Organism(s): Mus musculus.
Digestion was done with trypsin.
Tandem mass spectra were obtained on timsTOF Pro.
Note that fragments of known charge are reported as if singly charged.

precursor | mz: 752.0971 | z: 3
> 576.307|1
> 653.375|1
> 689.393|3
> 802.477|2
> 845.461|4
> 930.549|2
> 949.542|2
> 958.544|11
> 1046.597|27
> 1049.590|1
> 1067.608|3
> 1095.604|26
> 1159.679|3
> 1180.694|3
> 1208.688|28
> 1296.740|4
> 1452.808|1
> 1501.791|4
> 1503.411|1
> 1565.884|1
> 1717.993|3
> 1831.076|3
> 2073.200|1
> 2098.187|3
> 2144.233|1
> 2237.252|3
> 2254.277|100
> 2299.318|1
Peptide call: RPPPPNSVIHLPFIIVNTSR
Reliability: 90%
Modified residues: none; Theoretical neutral mass: 2253.2746 Da; Error: -2.3 ppm; Intensity explained: 93%; Cleavages seen: 9 of 19; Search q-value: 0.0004; Species: Mus musculus; Order not shown by the fragments: P2-V8, V16-R20
Peak identities:
576.307 → y5
689.393 → y6 +I
802.477 → y7 +I
949.542 → y8 +F
1046.597 → y9 +P
1159.679 → y10 +L
1296.740 → y11 +H
2098.187 → y19
1049.590 → y19²⁺
845.461 → b8
958.544 → b9 +I
1095.604 → b10 +H
1208.688 → b11 +L
653.375 → b12²⁺ +P
1452.808 → b13 +F
1565.884 → b14 +I
930.549 → a9
1067.608 → a10
1180.694 → a11
2254.277 → p